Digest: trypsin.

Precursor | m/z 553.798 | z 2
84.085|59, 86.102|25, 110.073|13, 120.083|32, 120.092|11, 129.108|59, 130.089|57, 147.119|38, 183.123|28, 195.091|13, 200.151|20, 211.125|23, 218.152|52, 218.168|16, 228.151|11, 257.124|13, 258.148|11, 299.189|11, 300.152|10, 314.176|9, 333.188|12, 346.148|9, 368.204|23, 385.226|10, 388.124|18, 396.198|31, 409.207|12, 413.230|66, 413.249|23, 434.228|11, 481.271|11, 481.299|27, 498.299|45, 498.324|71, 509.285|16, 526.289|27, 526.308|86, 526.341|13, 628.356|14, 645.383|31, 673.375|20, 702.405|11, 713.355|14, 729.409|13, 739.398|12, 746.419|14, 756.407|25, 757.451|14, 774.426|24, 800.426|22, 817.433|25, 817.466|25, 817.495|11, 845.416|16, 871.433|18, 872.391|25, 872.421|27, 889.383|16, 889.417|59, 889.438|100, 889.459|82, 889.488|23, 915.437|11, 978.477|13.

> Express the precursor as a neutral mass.
The calculation (m/z − 1.00728) × 2 returns 1105.581 Da.

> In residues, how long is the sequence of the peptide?
Residue count: 10.

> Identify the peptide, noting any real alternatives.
{"RAANLFTDAK": "99%"}

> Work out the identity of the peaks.
526.308 b5
889.459 b8
413.230 b4
130.089 y1-NH3
218.152 y2
120.083 F immonium
396.198 b4-NH3
872.421 b8-NH3
756.407 b7-H2O
774.426 b7
211.125 b2-NH3
200.151 a2
673.375 b6
871.433 b8-H2O
509.285 b5-NH3
257.124 internal AAN
228.151 b2
299.189 b3
434.228 y4

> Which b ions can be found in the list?
b2, b3, b4, b5, b6, b7 and b8.